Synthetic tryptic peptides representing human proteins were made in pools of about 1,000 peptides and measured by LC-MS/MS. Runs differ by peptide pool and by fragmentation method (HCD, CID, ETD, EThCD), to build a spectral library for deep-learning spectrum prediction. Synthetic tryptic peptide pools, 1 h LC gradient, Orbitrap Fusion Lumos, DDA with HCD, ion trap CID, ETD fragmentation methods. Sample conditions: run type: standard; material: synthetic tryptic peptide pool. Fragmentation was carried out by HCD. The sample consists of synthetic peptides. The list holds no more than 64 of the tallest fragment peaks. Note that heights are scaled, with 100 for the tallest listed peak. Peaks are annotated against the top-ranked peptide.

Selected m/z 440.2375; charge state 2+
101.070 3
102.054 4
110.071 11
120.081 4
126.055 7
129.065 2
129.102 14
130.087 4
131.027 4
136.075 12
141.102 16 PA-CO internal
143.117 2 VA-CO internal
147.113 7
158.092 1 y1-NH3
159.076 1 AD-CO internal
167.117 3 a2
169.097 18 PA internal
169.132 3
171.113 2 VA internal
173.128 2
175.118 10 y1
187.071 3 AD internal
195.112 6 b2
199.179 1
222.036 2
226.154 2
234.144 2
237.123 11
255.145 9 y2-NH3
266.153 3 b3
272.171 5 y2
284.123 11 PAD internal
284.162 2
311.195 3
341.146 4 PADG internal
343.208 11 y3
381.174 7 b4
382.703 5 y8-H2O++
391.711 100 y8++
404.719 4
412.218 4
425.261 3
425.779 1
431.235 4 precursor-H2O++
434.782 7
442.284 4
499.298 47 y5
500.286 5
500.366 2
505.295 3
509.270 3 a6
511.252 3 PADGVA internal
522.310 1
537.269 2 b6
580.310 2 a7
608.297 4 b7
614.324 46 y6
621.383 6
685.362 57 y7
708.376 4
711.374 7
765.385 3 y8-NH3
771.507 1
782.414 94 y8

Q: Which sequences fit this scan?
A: PPADGVAPR [99%]

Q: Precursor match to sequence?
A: The theoretical m/z is 440.2378, which gives an error of -0.6 ppm.

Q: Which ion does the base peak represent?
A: Ion: y8++. m/z: 391.711. Corresponds to the last 8 residues (PADGVAPR), charge 2+.

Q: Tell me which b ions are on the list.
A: b2, b3, b4, b6 and b7.

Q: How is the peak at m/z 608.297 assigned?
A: The peak at m/z 608.297 is assigned to b7, which represents the first 7 residues (PPADGVA), charge 1+.